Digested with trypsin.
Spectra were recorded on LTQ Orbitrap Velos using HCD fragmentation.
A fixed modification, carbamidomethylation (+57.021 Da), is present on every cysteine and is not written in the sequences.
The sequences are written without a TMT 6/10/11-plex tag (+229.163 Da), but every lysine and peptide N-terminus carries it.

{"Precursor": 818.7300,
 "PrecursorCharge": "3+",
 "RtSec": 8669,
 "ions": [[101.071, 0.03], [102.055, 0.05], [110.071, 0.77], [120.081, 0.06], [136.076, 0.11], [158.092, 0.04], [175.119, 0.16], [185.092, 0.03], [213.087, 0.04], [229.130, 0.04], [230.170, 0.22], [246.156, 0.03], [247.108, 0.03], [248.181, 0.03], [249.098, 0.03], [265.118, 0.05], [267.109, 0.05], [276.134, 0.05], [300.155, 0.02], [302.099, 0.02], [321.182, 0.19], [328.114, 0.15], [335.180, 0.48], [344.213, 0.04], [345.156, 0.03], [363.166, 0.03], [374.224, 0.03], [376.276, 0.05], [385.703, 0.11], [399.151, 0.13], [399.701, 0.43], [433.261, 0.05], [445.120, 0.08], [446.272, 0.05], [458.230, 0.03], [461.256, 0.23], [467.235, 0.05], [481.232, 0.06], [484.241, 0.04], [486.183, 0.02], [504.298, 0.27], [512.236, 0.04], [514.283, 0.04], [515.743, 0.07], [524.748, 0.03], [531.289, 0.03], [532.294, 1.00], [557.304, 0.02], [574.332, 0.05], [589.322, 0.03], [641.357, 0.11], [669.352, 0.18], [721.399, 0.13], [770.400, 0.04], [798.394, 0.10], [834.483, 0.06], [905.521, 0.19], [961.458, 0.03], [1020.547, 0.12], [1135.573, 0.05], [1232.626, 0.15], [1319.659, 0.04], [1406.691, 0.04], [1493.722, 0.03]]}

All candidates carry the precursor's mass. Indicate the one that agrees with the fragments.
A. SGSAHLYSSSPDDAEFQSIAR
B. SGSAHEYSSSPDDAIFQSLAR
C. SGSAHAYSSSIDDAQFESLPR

SGSAHEYSSSPDDAIFQSLAR (B). The matched b and y ions number 10 for A, 23 for B and 6 for C.

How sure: 0.99
Explained peaks: 101.071 immonium Q, 102.055 immonium E, 110.071 immonium H, 120.081 immonium F, 136.076 immonium Y, 158.092 y1-NH3, 175.119 y1, 185.092 internal SP, 213.087 internal PD, 229.130 y2-NH3, 230.170 intact tag, 246.156 y2, 249.098 internal HE-H2O, 267.109 internal HE, 276.134 internal FQ, 300.155 internal DAI, 302.099 internal DDA, 328.114 internal PDD, 335.180 b5++, 345.156 internal FQS-H2O, 363.166 internal FQS, 374.224 b2, 399.151 internal PDDA, 399.701 b6++, 433.261 a3, 446.272 y4, 461.256 b3, 481.232 b7++, 504.298 a4, 512.236 internal PDDAI, 514.283 b4-H2O, 515.743 b8-H2O++, 524.748 b8++, 532.294 b4, 557.304 y5-NH3, 574.332 y5, 641.357 a5, 669.352 b5, 721.399 y6, 770.400 a6, 798.394 b6, 834.483 y7, 905.521 y8, 961.458 b7, 1020.547 y9, 1135.573 y10, 1232.626 y11, 1319.659 y12, 1406.691 y13, 1493.722 y14